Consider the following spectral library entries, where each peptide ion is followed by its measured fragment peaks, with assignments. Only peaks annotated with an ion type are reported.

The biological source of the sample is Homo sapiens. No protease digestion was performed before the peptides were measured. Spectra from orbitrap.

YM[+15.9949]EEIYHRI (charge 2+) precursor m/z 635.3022
mz:110.072 int:0.06 imm(H); mz:136.076 int:0.57 imm(Y); mz:247.108 int:0.20 b2-CH4SO; mz:277.086 int:0.07 internal M[+15.9949]E
mz:288.204 int:0.15 y2; mz:311.107 int:0.20 b2; mz:376.153 int:0.06 b3-CH4SO; mz:406.128 int:0.05 internal M[+15.9949]EE
mz:425.264 int:0.23 y3; mz:440.148 int:0.09 b3; mz:471.249 int:0.05 y7-H2O^2; mz:480.250 int:0.05 y7^2
mz:505.192 int:0.06 b4-CH4SO; mz:521.770 int:0.13 y8-CH4SO^2; mz:553.771 int:0.12 y8^2; mz:569.189 int:0.09 b4
mz:588.327 int:0.47 y4; mz:603.303 int:0.40 precursor-CH4SO^2; mz:701.411 int:0.35 y5; mz:830.453 int:0.35 y6
mz:941.480 int:0.13 y7-H2O; mz:959.498 int:1.00 y7; mz:1042.531 int:0.13 y8-CH4SO; mz:1106.527 int:0.04 y8
Match probability: 99%

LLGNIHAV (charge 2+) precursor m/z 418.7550
mz:72.081 int:0.05 imm(V); mz:86.097 int:1.00 imm(L/I); mz:110.072 int:0.17 imm(H); mz:118.087 int:0.02 y1
mz:171.113 int:0.02 y2-H2O; mz:172.071 int:0.02 internal GN; mz:189.124 int:0.01 y2; mz:199.181 int:0.51 a2
mz:209.104 int:0.08 internal HA; mz:223.156 int:0.01 internal IH-CO; mz:227.176 int:0.07 b2; mz:251.151 int:0.02 internal IH
mz:285.157 int:0.03 internal LGN; mz:308.173 int:0.02 y3-H2O; mz:322.188 int:0.01 internal IHA; mz:326.184 int:0.23 y3
mz:422.215 int:0.16 internal GNIH; mz:439.265 int:0.03 y4; mz:553.307 int:0.01 y5; mz:610.333 int:0.11 y6
Match probability: 99%